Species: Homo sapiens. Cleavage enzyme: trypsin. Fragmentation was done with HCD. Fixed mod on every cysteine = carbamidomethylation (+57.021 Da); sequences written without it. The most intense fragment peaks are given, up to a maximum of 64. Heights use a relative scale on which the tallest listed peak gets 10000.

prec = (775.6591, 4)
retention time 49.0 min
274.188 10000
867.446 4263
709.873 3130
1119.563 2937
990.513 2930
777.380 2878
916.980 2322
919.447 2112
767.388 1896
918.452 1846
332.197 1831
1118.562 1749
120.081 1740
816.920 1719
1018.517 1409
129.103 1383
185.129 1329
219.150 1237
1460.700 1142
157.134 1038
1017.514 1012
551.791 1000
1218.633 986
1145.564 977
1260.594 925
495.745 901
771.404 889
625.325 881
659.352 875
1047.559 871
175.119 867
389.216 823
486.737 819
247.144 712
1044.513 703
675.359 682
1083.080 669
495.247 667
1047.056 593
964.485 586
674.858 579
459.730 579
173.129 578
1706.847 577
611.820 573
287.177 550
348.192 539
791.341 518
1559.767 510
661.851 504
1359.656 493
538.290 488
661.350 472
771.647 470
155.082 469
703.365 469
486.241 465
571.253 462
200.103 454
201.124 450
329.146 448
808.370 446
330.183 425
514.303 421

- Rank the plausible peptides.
  QAEKMGYKAIFVTVDTPYLGNRLDDVR
Confidence in the match: 99%

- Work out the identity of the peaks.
  - 120.08: imm. F
- 157.13: internal-AI-CO
- 173.13: internal-VT-CO
- 175.12: y1
- 185.13: internal-AI
- 200.10: b2
- 201.12: internal-VT
- 219.15: internal-FV-CO
- 247.14: internal-FV
- 274.19: y2
- 329.15: b3
- 330.18: internal-FVT-H2O
- 332.20: internal-AIF
- 348.19: internal-FVT
- 389.22: y3
- 459.73: b8-H2O++
- 495.25: b9-H2O++
- 495.75: b9-NH3++
- 551.79: b10-H2O++
- 571.25: b5-NH3
- 625.33: b11-H2O++
- 659.35: y11++
- 674.86: b12-H2O++
- 675.36: b12-H2O++ iso1
- 709.87: y12++
- 767.39: y13++
- 771.40: parent-NH3++++
- 791.34: b7-NH3
- 808.37: b7
- 816.92: y14++
- 867.45: y15++
- 916.98: y16++
- 918.45: b8-H2O
- 919.45: b8-H2O iso1
- 990.51: y17++
- 1047.06: y18++
- 1047.56: y18++ iso1

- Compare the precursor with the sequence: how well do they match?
  The calculated m/z comes out at 775.6538, for an error of +6.9 ppm.

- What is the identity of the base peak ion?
  Identity of m/z 274.188: y2 - the last 2 residues (VR), charge 1+.